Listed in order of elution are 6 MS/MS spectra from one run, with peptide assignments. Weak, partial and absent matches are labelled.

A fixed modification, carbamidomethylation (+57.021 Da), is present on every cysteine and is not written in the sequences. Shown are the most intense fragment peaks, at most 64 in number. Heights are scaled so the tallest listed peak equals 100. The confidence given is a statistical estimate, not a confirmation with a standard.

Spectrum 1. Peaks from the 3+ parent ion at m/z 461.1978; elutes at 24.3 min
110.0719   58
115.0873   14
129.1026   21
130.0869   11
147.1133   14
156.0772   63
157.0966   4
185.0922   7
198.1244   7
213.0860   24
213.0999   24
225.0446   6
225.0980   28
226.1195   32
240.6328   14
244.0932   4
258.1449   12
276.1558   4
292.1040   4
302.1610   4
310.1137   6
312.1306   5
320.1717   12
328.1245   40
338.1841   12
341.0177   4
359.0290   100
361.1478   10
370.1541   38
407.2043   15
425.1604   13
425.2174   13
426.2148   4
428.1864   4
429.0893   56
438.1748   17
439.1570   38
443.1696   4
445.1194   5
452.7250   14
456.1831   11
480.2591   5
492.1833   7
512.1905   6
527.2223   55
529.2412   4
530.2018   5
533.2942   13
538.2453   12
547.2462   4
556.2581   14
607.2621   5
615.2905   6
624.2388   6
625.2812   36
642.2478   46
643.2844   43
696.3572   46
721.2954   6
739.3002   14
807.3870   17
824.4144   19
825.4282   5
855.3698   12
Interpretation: LSHSMSPDAQDGH (near certain)
Modified residues: none | Monoisotopic mass: 1380.5728 Da | Precursor mass error: -0.9 ppm | Protein match: Cordon-bleu protein-like 1 (COBLL1, Q53SF7) | Measured neutral mass: 1380.572 Da
Peak identities: 156.0772 y1; 110.0719 H immonium; 527.2223 y5; 642.2478 y6; 643.2844 b6; 328.1245 y3; 439.1570 y4-NH3; 370.1541 y7++; 625.2812 b6-H2O; 225.0980 internal-SH; 213.0999 y2; 213.0860 internal-PD; 438.1748 y4-H2O; 407.2043 b4-H2O; 556.2581 b5; 739.3002 y7; 425.2174 b4; 855.3698 b8; 338.1841 b3; 538.2453 b5-H2O; 320.1717 b3-H2O; 456.1831 y4; 361.1478 y7-H2O++; 185.0922 internal-SP; 721.2954 y7-H2O; 624.2388 y6-H2O; 310.1137 y3-H2O; 615.2905 a6; 312.1306 internal-SHS; 244.0932 internal-QD; 443.1696 internal-SHSM; 428.1864 b8++; 157.0966 internal-SP-CO

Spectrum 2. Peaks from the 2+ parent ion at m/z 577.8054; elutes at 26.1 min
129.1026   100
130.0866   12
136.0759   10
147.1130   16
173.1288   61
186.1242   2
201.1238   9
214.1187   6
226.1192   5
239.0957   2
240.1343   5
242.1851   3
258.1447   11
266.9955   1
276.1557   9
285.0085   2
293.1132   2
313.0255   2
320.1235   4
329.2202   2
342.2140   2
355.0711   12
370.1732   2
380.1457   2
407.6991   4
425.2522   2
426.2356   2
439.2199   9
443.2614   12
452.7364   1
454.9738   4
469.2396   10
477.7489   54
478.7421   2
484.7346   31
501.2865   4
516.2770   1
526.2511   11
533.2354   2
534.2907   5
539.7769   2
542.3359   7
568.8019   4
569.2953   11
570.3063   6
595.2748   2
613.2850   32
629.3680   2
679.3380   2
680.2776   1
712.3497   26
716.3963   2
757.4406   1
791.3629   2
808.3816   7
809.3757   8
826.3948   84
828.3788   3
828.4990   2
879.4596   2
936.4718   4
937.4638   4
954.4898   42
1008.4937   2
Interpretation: KAKN(+0.98)VSSYEK (near certain)
Modified residues: deamidation on N4 | Monoisotopic mass: 1153.5979 Da | Precursor mass error: -1.4 ppm | Protein match: Protein kinase C and casein kinase substrate in neurons protein 2 (PACSIN2, Q9UNF0) | Measured neutral mass: 1153.596 Da
Peak identities: 129.1026 y1-H2O; 613.2850 y5; 712.3497 y6; 147.1130 y1; 130.0866 y1-NH3; 443.2614 b4; 569.2953 prec-NH3++; 258.1447 y2-H2O; 526.2511 y4; 136.0759 Y immonium; 469.2396 y8-H2O++; 439.2199 y3; 276.1557 y2; 809.3757 y7-H2O; 542.3359 b5; 937.4638 y8-H2O; 568.8019 prec-H2O++; 629.3680 b6; 595.2748 y5-H2O; 426.2356 b4-NH3; 425.2522 b4-H2O; 716.3963 b7; 879.4596 b8; 1008.4937 b9; 380.1457 internal-SYE

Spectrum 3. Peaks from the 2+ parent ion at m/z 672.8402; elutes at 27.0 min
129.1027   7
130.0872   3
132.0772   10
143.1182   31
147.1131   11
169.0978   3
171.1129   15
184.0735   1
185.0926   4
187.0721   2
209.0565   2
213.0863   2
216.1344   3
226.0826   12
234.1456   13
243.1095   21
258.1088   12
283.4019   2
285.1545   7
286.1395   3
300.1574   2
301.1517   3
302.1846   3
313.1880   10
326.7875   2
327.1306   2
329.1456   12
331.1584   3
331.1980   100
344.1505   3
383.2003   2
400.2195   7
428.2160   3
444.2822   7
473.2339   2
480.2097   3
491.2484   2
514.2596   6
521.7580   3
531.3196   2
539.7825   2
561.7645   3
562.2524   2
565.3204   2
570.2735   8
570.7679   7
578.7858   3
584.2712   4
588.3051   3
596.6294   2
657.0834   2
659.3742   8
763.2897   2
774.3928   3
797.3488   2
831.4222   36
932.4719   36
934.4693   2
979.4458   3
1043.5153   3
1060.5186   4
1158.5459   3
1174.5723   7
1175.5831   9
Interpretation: GINQTGDQSLPSK (near certain)
Modified residues: none | Monoisotopic mass: 1343.6681 Da | Precursor mass error: -1.7 ppm | Protein match: Protein kinase C and casein kinase substrate in neurons protein 2 (PACSIN2, Q9UNF0) | Measured neutral mass: 1343.666 Da
Peak identities: 331.1980 y3; 831.4222 y8; 932.4719 y9; 143.1182 a2; 243.1095 internal-NQ; 171.1129 b2; 234.1456 y2; 147.1131 y1; 313.1880 y3-H2O; 1175.5831 y11 13C; 659.3742 y6; 129.1027 y1-H2O; 444.2822 y4; 285.1545 b3; 1174.5723 y11; 514.2596 b5; 1060.5186 y10; 185.0926 internal-PS; 578.7858 y11-H2O++; 774.3928 y7; 521.7580 y10-H2O++; 216.1344 y2-H2O; 130.0872 y1-NH3; 797.3488 b8-NH3; 531.3196 y5

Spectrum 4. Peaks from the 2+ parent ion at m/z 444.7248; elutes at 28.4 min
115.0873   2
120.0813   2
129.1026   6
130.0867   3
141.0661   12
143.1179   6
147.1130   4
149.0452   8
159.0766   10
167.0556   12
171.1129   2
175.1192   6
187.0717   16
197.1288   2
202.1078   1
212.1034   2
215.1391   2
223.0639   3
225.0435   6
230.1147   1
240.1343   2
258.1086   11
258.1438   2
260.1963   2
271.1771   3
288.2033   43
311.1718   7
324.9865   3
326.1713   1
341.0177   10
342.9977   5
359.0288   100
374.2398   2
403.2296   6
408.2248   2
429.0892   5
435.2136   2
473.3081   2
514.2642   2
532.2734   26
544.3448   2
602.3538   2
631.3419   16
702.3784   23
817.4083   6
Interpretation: ADAVEDLR (near certain)
Modified residues: none | Monoisotopic mass: 887.4349 Da | Precursor mass error: +0.2 ppm | Protein match: Protein kinase C and casein kinase substrate in neurons protein 2 (PACSIN2, Q9UNF0) | Measured neutral mass: 887.435 Da
Peak identities: 288.2033 y2; 532.2734 y4; 702.3784 y6; 187.0717 b2; 631.3419 y5; 258.1086 b3; 159.0766 a2; 143.1179 internal-AV-CO; 403.2296 y3; 175.1192 y1; 817.4083 y7; 271.1771 y2-NH3; 171.1129 internal-AV; 514.2642 y4-H2O; 230.1147 a3

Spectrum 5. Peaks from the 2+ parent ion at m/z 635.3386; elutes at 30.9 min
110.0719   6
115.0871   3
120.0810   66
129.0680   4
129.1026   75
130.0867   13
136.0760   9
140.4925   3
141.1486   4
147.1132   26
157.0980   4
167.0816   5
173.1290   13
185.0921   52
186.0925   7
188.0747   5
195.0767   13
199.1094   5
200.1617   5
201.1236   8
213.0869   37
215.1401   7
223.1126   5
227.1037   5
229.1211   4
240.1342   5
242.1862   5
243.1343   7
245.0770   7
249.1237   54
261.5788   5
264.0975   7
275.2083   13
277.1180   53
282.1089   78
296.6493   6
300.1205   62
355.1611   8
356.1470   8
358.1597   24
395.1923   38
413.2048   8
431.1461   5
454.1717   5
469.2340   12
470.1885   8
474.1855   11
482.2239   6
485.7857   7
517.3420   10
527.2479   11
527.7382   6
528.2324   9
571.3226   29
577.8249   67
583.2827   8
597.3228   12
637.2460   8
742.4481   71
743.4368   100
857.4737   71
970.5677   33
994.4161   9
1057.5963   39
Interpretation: DPSLN(+0.98)PEQLKK (toss-up) or DPSLNPEQ(+0.98)LKK (toss-up)
Protein match: Protein kinase C and casein kinase substrate in neurons protein 2 (PACSIN2, Q9UNF0) | Measured neutral mass: 1268.663 Da
Peak identities (top candidate): 282.1089 b3-H2O; 129.1026 y1-H2O; 742.4481 y6; 857.4737 y7; 577.8249 y10++; 300.1205 b3; 185.0921 a2; 1057.5963 y9; 395.1923 b4-H2O; 213.0869 b2; 970.5677 y8; 147.1132 y1; 173.1290 internal-SL-CO; 275.2083 y2; 130.0867 y1-NH3; 195.0767 b2-H2O; 528.2324 b5; 470.1885 internal-N(+0.98)PEQ; 413.2048 b4; 355.1611 internal-PEQ; 201.1236 internal-SL; 485.7857 y8++; 242.1862 internal-LK; 199.1094 internal-PE-CO; 227.1037 internal-PE; 229.1211 internal-LN(+0.98)

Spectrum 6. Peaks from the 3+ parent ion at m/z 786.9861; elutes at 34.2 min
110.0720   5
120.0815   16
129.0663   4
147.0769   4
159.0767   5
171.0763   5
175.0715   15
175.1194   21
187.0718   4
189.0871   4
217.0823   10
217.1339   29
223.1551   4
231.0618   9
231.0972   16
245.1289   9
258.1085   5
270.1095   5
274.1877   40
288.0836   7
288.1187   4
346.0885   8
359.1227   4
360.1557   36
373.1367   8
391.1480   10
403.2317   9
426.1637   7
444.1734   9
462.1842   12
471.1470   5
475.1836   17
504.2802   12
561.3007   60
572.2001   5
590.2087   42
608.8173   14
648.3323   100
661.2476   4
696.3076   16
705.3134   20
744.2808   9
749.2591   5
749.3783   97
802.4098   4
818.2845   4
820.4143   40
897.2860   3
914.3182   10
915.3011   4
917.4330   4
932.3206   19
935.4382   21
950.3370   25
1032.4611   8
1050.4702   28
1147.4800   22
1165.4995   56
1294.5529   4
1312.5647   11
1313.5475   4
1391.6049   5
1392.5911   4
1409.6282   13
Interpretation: SSTDAN(+0.98)GDSNPFDDDATSGTEVR (near certain)
Modified residues: deamidation on N6 | Monoisotopic mass: 2357.9368 Da | Precursor mass error: -0.1 ppm | Protein match: Protein kinase C and casein kinase substrate in neurons protein 2 (PACSIN2, Q9UNF0) | Measured neutral mass: 2357.936 Da
Peak identities: 648.3323 y6; 749.3783 y7; 561.3007 y5; 1165.4995 y11; 590.2087 internal-PFDDD; 820.4143 y8; 274.1877 y2; 360.1557 internal-PFD; 217.1339 internal-PF-CO; 1050.4702 y10; 950.3370 b10; 1147.4800 y11-H2O; 935.4382 y9; 175.1194 y1; 705.3134 y13++; 932.3206 b10-H2O; 475.1836 internal-PFDD; 696.3076 y13-H2O++; 120.0815 F immonium; 231.0972 internal-TE; 175.0715 b2; 1409.6282 y13; 504.2802 y4; 462.1842 b5; 1312.5647 y12; 391.1480 b4; 217.0823 internal-TD; 403.2317 y3; 231.0618 internal-DD; 245.1289 internal-PF; 444.1734 b5-H2O; 373.1367 b4-H2O; 1032.4611 y10-H2O; 346.0885 internal-DDD; 288.0836 internal-N(+0.98)GD; 749.2591 b8; 270.1095 internal-TDA-H2O; 258.1085 b3-H2O; 159.0767 internal-GT; 171.0763 internal-ST-H2O; 1391.6049 y13-H2O; 802.4098 y8-H2O; 917.4330 y9-H2O; 187.0718 internal-DA; 661.2476 internal-PFDDDA; 189.0871 internal-ST; 288.1187 internal-TDA; 818.2845 b9-H2O; 359.1227 internal-DAN(+0.98)G; 147.0769 a2; 1294.5529 y12-H2O; 1392.5911 y13-NH3

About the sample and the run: Sample source (organism): Homo sapiens. Dissociation method: HCD.